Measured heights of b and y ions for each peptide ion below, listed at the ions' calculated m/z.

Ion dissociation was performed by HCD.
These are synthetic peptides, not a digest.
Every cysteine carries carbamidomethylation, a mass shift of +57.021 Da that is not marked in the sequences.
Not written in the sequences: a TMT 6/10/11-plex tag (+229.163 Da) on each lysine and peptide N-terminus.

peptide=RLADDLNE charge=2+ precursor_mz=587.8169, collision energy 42
148.060	5	y1
262.103	4	y2
343.213	31	b4²⁺
386.271	3	b1
400.727	100	b5²⁺
457.269	5	b6²⁺
514.290	8	b7²⁺
570.393	1	b3
685.419	6	b4
800.446	19	b5
913.530	2	b6
1027.573	1	b7

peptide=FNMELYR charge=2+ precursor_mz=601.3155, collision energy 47
175.119	97	y1
338.182	17	y2
377.239	34	b1
451.266	26	y3
491.282	100	b2
580.309	5	y4
622.322	44	b3
711.349	5	y5
751.365	48	b4
825.392	5	y6
864.449	4	b5

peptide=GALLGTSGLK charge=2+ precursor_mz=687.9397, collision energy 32
287.192	22	b1
358.229	65	b2
376.276	75	y1
471.313	100	b3
489.360	40	y2
546.381	28	y3
584.397	72	b4
633.413	30	y4
641.418	22	b5
734.461	17	y5
742.466	16	b6
791.482	64	y6
829.498	9	b7
886.520	15	b8
904.567	31	y7
999.604	14	b9
1017.651	17	y8
1088.688	6	y9

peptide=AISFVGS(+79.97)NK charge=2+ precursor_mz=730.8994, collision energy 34
301.207	100	b1
376.276	80	y1
414.291	68	b2
490.319	44	y2
501.323	55	b3
648.392	62	b4
747.460	48	b5
804.482	14	b6
1047.507	5	y7

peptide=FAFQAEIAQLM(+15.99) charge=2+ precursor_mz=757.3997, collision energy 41
166.053	46	y1
279.137	24	y2
377.239	17	b1
448.276	36	b2
595.344	43	b3
723.403	59	b4
794.440	48	b5
923.482	100	b6
1036.567	13	b7
1107.604	6	b8

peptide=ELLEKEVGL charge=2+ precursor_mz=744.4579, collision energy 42
132.102	2	y1
189.123	2	y2
359.213	100	b1
472.297	74	b2
536.344	19	b5²⁺
585.381	42	b3
600.866	43	b6²⁺
650.400	8	b7²⁺
678.911	4	b8²⁺
714.424	41	b4
774.492	16	y5
903.535	10	y6
1016.619	14	y7
1129.703	5	y8
1200.724	3	b6

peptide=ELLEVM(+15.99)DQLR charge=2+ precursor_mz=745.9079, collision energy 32
175.119	6	y1
359.213	8	b1
416.262	14	y3
472.297	6	b2
531.289	1	y4
585.381	4	b3
714.424	100	b4
777.392	1	y6
813.492	5	b5
1075.554	2	b7
1132.603	1	y9

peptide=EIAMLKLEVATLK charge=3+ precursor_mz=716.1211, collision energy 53
359.213	100	b1
376.276	31	y1
472.297	44	b2
489.360	11	y2
543.334	62	b3
572.862	7	b6²⁺
590.407	6	y3
629.404	2	b7²⁺
661.445	5	y4
674.374	33	b4
693.925	4	b8²⁺
760.513	3	y5
787.459	10	b5
889.556	1	y6

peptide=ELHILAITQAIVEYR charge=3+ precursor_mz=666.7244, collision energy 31
175.119	4	y1
305.182	60	b3²⁺
338.182	12	y2
359.213	2	b1
361.724	60	b4²⁺
418.266	57	b5²⁺
453.784	100	b6²⁺
467.225	6	y3
472.297	7	b2
510.326	10	b7²⁺
560.850	6	b8²⁺
566.293	11	y4
609.356	38	b3
624.879	6	b9²⁺
660.398	10	b10²⁺
679.377	13	y5
722.440	8	b4
750.414	19	y6
835.524	4	b5
878.473	14	y7
906.561	5	b6
979.521	23	y8
1019.645	2	b7
1092.605	8	y9
1163.642	10	y10
1276.726	4	y11

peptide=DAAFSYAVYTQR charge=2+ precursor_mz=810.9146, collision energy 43
175.119	72	y1
303.178	15	y2
345.197	100	b1
404.225	10	y3
416.234	64	b2
487.271	66	b3
494.248	2	y8²⁺
567.289	13	y4
634.340	44	b4
666.357	5	y5
721.372	67	b5
737.394	7	y6
884.435	36	b6
900.457	5	y7
955.472	47	b7
987.489	9	y8
1054.541	7	b8
1134.558	7	y9
1205.595	5	y10
1276.632	22	y11
1446.710	3	b11